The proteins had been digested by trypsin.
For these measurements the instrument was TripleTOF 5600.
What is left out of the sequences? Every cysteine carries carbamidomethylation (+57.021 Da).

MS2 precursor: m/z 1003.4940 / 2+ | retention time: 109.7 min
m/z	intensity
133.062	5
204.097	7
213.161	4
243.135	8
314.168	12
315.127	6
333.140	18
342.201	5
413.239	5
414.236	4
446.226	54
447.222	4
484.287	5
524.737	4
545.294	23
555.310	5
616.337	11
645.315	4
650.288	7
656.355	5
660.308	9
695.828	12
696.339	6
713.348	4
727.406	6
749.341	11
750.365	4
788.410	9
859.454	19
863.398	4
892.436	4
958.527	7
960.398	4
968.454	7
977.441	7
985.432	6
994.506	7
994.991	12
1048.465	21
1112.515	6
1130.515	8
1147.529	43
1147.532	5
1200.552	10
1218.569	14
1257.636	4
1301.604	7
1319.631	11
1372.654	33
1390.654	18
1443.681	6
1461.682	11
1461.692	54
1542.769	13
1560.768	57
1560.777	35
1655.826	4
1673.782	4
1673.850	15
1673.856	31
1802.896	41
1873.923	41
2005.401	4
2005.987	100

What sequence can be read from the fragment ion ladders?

The precursor has m/z 1003.4940 and charge 2+, which gives a neutral mass of 2004.973 Da.

The y ladder begins at 19.018 (water plus a proton) and is read from the C-terminus:
y1 133.062: +114.044 = N
y2 204.097: +71.035 = A
y3 333.140: +129.043 = E
y4 446.226: +113.086 = L/I
y5 545.294: +99.068 = V
y6 616.337: +71.043 = A
y8 788.410: +172.073 = possibly A + T (order not shown)
y9 859.454: +71.044 = A
y10 958.527: +99.073 = V
y? 1257.636: +299.109 = an unresolved gap
y? 1560.777: +303.141 = possibly M(+15.99) + R (order not shown)
The last y ion falls 445.20 short of MH+, which corresponds to an unresolved gap

In the b series, reading runs from the N-terminus and begins at a proton (1.007):
b? 650.288: +649.281 = an unresolved gap
b? 749.341: +99.053 = V
b? 863.398: +114.057 = N
b? 977.441: +114.043 = N
b? 1048.465: +71.024 = A
b? 1147.532: +99.067 = V
b? 1218.569: +71.037 = A
b? 1319.631: +101.062 = T
b? 1390.654: +71.023 = A
b? 1461.692: +71.038 = A
b? 1560.768: +99.076 = V
b? 1673.850: +113.082 = L/I
b? 1802.896: +129.046 = E
b? 1873.923: +71.027 = A
From: last b ion; to: whole peptide (MH+ - H2O); difference: 114.05 = N

Between the cleavages of b 650.288 and y 1560.777, by the precursor mass: 204.08 = possibly F + G (order not shown)

Partial sequence: [gap 445.20][gap 204.08]VNNAVATAAVLEAN. L is written for L/I.

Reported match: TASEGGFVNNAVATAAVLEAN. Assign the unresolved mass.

The gap of 445.20 is TASEG, calculated 445.181.
The gap of 204.08 is GF, calculated 204.090.
Total: 2004.975 Da calculated, 2004.973 Da from the precursor.

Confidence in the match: very strong, 99%
Identified fragments: 133.062 = y1; 204.097 = y2; 213.161 = int VL; 243.135 = int LE; 315.127 = y3-H2O; 333.140 = y3; 342.201 = int VLE; 413.239 = int AVLE; 446.226 = y4; 545.294 = y5; 616.337 = y6; 650.288 = b7; 749.341 = b8; 788.410 = y8; 859.454 = y9; 863.398 = b9; 958.527 = y10; 960.398 = b10-NH3; 977.441 = b10; 994.506 = p-H2O++; 994.991 = p-NH3++; 1048.465 = b11; 1130.515 = b12-NH3; 1147.532 = b12; 1200.552 = b13-H2O; 1218.569 = b13; 1257.636 = y13; 1301.604 = b14-H2O; 1319.631 = b14; 1372.654 = b15-H2O; 1390.654 = b15; 1443.681 = b16-H2O; 1461.692 = b16; 1542.769 = b17-H2O; 1560.768 = b17; 1560.777 = y16; 1655.826 = b18-H2O; 1673.850 = b18; 1802.896 = b19; 1873.923 = b20; 2005.987 = p